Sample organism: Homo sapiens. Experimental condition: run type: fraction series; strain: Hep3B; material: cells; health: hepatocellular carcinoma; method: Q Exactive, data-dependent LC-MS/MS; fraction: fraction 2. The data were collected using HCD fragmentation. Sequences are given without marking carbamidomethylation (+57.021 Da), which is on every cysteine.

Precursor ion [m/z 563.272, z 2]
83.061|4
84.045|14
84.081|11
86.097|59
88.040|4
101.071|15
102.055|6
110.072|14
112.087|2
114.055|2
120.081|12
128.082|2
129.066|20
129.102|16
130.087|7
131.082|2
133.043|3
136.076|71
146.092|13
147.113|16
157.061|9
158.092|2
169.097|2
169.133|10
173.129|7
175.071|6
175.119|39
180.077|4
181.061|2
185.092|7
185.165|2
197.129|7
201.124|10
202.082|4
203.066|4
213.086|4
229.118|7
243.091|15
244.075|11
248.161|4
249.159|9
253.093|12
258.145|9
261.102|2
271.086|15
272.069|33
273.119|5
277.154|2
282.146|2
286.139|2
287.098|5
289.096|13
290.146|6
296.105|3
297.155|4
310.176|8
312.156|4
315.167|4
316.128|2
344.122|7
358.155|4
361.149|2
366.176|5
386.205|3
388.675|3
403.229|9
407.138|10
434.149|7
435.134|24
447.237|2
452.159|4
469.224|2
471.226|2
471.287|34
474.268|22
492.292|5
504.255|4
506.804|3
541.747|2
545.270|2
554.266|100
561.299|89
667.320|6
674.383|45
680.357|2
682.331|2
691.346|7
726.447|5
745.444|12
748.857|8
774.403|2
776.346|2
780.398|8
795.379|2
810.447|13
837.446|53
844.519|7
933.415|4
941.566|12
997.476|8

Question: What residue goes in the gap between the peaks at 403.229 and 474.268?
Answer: Observed difference: 71.039. Matching residue: alanine (A). Residue mass: 71.037.

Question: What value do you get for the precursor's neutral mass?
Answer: Multiplying (m/z − 1.00728) by 2 gives a neutral mass of 1124.529 Da.

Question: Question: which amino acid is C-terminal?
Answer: Arginine, i.e. R.

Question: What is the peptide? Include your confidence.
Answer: QCYLSALDR
Estimated probability: 0.99
Not ruled out: none found

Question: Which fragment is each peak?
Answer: 84.045 -> immonium Q-NH3; 86.097 -> immonium L/I; 88.040 -> immonium D; 101.071 -> a1; 112.087 -> immonium R-NH3; 133.043 -> immonium C(cam); 136.076 -> immonium Y; 158.092 -> y1-NH3; 173.129 -> internal-LS-CO; 175.119 -> y1; 201.124 -> internal-LS; 229.118 -> internal-LD; 249.159 -> internal-YL-CO; 261.102 -> a2; 271.086 -> b2-H2O; 272.069 -> b2-NH3; 273.119 -> y2-NH3; 277.154 -> internal-YL; 289.096 -> b2; 290.146 -> y2; 386.205 -> y3-NH3; 403.229 -> y3; 434.149 -> b3-H2O; 435.134 -> b3-NH3; 452.159 -> b3; 474.268 -> y4; 554.266 -> prec-H2O^2; 561.299 -> y5; 674.383 -> y6; 837.446 -> y7; 933.415 -> b8-H2O; 997.476 -> y8

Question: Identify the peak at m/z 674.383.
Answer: Peak at m/z 674.383, assigned y6: the last 6 residues (LSALDR), charge 1+.